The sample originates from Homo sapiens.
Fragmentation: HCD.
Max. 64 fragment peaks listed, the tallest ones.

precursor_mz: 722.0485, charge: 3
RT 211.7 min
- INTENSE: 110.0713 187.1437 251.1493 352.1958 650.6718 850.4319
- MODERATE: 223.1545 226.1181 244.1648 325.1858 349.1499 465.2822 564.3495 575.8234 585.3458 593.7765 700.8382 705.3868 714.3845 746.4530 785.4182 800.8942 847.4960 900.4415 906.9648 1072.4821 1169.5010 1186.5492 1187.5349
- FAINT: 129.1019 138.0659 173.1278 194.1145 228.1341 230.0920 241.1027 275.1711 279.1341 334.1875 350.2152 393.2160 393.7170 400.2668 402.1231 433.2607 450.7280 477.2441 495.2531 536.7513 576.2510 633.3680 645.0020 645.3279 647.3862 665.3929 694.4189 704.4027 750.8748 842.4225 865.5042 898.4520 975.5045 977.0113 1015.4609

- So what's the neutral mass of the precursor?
  2163.124 Da [(m/z − 1.00728) × 3].

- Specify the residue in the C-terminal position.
  K, lysine.

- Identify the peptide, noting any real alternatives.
  TIHIVTVTINGDDAENARPK (confident)

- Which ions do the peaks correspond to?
  244.1648 y2; 400.2668 y3; 585.3458 y5; 714.3845 y6; 785.4182 y7; 393.2160 y7²⁺; 900.4415 y8; 450.7280 y8²⁺; 1015.4609 y9; 1072.4821 y10; 536.7513 y10²⁺; 1186.5492 y11; 593.7765 y11²⁺; 700.8382 y13²⁺; 800.8942 y15²⁺; 850.4319 y16²⁺; 906.9648 y17²⁺; 975.5045 y18²⁺; 650.6718 y18³⁺; 352.1958 b3; 465.2822 b4; 564.3495 b5; 665.3929 b6; 865.5042 b8; 433.2607 b8²⁺; 129.1019 y1-H2O; 1169.5010 y11-NH3; 898.4520 y17-NH3²⁺; 334.1875 b3-H2O; 647.3862 b6-H2O; 746.4530 b7-H2O; 847.4960 b8-H2O; 187.1437 a2; 223.1545 int IH-CO; 228.1341 int IN; 251.1493 int IH; 350.2152 int HIV; 402.1231 int NGDD; 110.0713 imm. H